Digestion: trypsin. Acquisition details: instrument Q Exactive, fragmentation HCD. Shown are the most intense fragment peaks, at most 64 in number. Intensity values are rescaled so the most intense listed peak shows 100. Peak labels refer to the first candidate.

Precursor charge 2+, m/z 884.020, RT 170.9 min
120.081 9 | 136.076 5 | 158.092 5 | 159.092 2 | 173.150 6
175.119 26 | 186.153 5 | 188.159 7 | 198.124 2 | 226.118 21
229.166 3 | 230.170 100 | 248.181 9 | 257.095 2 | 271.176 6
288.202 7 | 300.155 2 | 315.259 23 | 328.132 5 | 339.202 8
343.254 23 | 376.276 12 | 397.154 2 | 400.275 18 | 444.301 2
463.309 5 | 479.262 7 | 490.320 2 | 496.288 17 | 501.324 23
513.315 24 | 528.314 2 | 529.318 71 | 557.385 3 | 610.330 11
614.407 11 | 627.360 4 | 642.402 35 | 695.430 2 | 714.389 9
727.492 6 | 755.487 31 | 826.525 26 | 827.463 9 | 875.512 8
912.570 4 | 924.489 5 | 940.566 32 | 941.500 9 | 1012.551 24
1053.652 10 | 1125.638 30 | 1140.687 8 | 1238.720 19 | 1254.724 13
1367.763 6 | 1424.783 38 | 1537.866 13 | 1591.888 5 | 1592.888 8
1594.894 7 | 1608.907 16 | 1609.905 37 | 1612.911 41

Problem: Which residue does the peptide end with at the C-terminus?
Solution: It is arginine (R).

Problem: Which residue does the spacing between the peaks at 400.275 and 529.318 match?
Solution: It works out to 129.043, which fits glutamate (E) (residue mass 129.043).

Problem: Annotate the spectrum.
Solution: 175.119 (y(1)), 288.202 (y(2)), 513.315 (y(4)), 627.360 (y(5)), 714.389 (y(6)), 1012.551 (y(9)), 1125.638 (y(10)), 1238.720 (y(11)), 1367.763 (y(12)), 1424.783 (y(13)), 343.254 (b(1)), 400.275 (b(2)), 529.318 (b(3)), 642.402 (b(4)), 755.487 (b(5)), 826.525 (b(6)), 940.566 (b(7)), 1053.652 (b(8)), 1140.687 (b(9)), 1254.724 (b(10)), 158.092 (y(1)-NH3), 271.176 (y(2)-NH3), 496.288 (y(4)-NH3), 610.330 (y(5)-NH3), 924.489 (y(8)-NH3), 315.259 (a(1)), 501.324 (a(3)), 614.407 (a(4)), 727.492 (a(5)), 912.570 (a(7)), 875.512 (precursor-NH3++), 198.124 (internal PQ-CO), 226.118 (internal PQ), 300.155 (internal GEI), 339.202 (internal PQL), 230.170 (tag ion)

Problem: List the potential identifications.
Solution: [TMT6plex]-LGEILANLSNPQLR
Match confidence: 0.99

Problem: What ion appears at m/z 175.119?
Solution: It is y(1) at m/z 175.119: the last residue (R), charge 1+.

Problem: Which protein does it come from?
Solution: Mediator of RNA polymerase II transcription subunit 24 (MED24, O75448), residues 199 to 212.

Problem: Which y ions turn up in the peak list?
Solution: y1, y2, y4, y5, y6, y9, y10, y11, y12 and y13.